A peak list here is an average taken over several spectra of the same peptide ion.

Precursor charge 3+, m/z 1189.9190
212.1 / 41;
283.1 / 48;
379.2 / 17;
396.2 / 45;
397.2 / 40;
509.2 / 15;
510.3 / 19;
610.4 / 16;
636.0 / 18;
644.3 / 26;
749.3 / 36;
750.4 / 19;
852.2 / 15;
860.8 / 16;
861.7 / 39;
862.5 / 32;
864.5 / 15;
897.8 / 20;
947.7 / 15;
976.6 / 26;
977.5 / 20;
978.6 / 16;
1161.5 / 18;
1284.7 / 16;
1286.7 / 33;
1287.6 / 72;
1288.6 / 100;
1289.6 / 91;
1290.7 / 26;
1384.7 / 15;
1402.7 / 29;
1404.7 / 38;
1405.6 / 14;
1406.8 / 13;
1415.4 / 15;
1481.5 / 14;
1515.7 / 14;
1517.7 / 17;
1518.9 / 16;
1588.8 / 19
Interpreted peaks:
212.1	b2
283.1	b3
379.2	b4-NH3
396.2	b4
509.2	b5
610.4	b6
644.3	y7-NH3 or y13²⁺
860.8	b16²⁺
976.6	y10
977.5	y10 13C
1287.6	y13
1384.7	y14-H2O
1402.7	y14
1515.7	y15
Best hit: NPALITMFDRPTFSAGAVYIDPDVN(deam)ISGTSPSGR [90%]
Calculated monoisotopic mass: 3566.7351 Da
Backbone bonds with an ion: 10 of 33
Protein match: Long-chain fatty acid transport protein (fadL, P10384)
Organism: Escherichia coli

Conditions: The sample comes from Escherichia coli. Fragmented using HCD. Fragment masses are of low resolution, good to about 0.5 m/z.